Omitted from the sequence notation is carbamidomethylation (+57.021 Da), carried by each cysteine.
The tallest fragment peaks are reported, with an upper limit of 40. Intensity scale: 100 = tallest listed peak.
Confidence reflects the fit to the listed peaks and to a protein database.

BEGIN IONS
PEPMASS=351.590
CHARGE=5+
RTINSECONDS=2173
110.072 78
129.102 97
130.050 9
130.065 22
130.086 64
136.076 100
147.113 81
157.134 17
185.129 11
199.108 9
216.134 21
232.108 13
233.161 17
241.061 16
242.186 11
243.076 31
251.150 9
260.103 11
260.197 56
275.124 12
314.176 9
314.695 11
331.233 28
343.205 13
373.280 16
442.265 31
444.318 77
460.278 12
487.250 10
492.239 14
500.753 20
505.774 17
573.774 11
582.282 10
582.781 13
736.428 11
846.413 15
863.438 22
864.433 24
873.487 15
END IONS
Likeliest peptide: KSENTAIHHYLEALK (confidence 99%)
Molecular formula: C78H124N22O24
Source protein: Interferon-induced protein with tetratricopeptide repeats 5 (IFIT5, Q13325)
Location: 391-405
Neutral mass: 1752.914 Da
Fragment ions: 110.07 = H immonium, 129.10 = y1-H2O, 130.09 = y1-NH3, 136.08 = Y immonium, 147.11 = y1, 157.13 = int. AI-CO, 185.13 = int. AI, 199.11 = b2-NH3, 216.13 = b2, 242.19 = y2-H2O, 251.15 = int. IH, 260.20 = y2, 275.12 = int. HH, 331.23 = y3, 442.27 = y4-H2O, 460.28 = y4, 500.75 = b9-H2O^2, 505.77 = y8^2, 582.28 = b10-H2O^2, 582.78 = b10-NH3^2, 736.43 = y6, 863.44 = b8-H2O, 873.49 = y7

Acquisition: Derived from Homo sapiens. Digestion of the proteins employed trypsin. The experiment used HCD for fragmentation.